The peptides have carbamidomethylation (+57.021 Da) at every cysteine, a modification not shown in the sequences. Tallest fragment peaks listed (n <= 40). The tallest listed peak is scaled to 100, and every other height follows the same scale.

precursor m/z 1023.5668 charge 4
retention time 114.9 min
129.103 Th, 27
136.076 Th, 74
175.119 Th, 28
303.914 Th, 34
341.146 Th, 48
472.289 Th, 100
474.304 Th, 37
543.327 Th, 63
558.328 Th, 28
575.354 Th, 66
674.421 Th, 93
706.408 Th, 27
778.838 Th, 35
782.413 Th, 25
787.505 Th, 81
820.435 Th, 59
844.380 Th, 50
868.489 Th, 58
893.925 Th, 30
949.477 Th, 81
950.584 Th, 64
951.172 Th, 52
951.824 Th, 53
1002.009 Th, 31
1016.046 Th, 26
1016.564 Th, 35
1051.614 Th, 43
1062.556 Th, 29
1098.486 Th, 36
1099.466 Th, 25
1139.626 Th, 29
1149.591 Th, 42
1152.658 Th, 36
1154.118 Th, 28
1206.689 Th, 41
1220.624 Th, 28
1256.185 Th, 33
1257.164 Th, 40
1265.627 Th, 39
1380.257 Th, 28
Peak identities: 175.119 y1 | 472.289 y4 | 543.327 y5 | 820.435 y7 | 949.477 y8 | 1062.556 y9 | 1149.591 y10 | 1220.624 y11 | 558.328 b6 | 868.489 b10 | 1206.689 b13 | 1139.626 b22++ | 341.146 PQD internal | 136.076 immonium Y
Peptide candidates:
1. VKTSAAPGGVPLQPQDLEFTKLPNGLVIASLENYAPLSR, 0.90
Modifications: none | Monoisotopic mass: 4090.2103 Da | Mass error: +6.8 ppm | Backbone bonds with an ion: 12 of 38 | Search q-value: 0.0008 | Measured neutral mass: 4090.238 Da | Order not shown by the fragments: V1-A6, P7-V10, P11-Q13, P14-L22, P23-I28, N33-Y34, P36-S38

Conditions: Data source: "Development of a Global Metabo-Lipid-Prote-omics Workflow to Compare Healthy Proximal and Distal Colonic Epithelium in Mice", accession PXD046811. Sampled organism(s): Mus musculus. Recorded for this sample: genotype: wild type; health: healthy. Proteins were subjected to digestion with trypsin. Instrument used: Q Exactive HF-X. Fragmentation used: HCD.